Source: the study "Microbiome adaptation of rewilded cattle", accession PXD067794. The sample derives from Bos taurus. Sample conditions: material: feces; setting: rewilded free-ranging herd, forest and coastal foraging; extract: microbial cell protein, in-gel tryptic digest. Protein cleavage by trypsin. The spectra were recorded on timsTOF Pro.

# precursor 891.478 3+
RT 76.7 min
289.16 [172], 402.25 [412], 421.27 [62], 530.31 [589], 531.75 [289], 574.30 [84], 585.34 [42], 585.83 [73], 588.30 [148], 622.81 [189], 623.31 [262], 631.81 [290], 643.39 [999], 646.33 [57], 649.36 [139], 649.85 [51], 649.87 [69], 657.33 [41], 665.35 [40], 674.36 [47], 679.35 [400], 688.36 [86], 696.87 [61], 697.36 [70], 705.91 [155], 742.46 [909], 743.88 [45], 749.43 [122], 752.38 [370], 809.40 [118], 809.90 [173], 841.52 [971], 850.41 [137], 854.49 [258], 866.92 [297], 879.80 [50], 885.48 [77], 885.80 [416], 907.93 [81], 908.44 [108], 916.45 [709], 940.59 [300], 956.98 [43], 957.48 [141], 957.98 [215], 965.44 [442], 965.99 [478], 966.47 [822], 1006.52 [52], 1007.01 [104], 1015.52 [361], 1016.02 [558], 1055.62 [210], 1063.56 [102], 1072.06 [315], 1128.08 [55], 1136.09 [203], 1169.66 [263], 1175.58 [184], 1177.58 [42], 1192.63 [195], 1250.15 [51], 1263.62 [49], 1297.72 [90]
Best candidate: RVFENGFDPLSLQNDVVVLQLNR
Reliability: near certain
Runners-up: none
Modified residues: none | Calculated mass: 2671.4082 Da | Explained intensity: 87% | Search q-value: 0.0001 | Source protein: Elastase, neutrophil expressed (ELANE, G3MWP1) | Protein positions: 103-125 | Protein's organism: Bos taurus
Assigned peaks: y2 (289.16), y3 (402.25), y7 2+ (421.27), y4 (530.31), b9 2+ (531.75), y10 2+ (585.34), b10 2+ (588.30), b11-H2O 2+ (622.81), b11-H2O 2+ iso1 (623.31), b11 2+ (631.81), y5 (643.39), b5 (646.33), y11 2+ (649.36), b12-H2O 2+ (679.35), b12 2+ (688.36), y12 2+ (705.91), y6 (742.46), y13 2+ (749.43), b13 2+ (752.38), b14 2+ (809.40), b14 2+ iso1 (809.90), y7 (841.52), b7 (850.41), y15 2+ (854.49), b15 2+ (866.92), precursor-H2O 3+ (885.48), precursor-NH3 3+ (885.80), b16-NH3 2+ (907.93), b16-NH3 2+ iso1 (908.44), b16 2+ (916.45), y8 (940.59), b17-H2O 2+ (956.98), b8 (965.44), b17 2+ (965.99), b18-H2O 2+ (1006.52), b18-NH3 2+ (1007.01), b18 2+ (1015.52), b18 2+ iso1 (1016.02), y9 (1055.62), b19-NH3 2+ (1063.56), b19 2+ (1072.06), b20 2+ (1136.09), y10 (1169.66), b10 (1175.58), b21 2+ (1192.63), y22-NH3 2+ (1250.15), y11 (1297.72)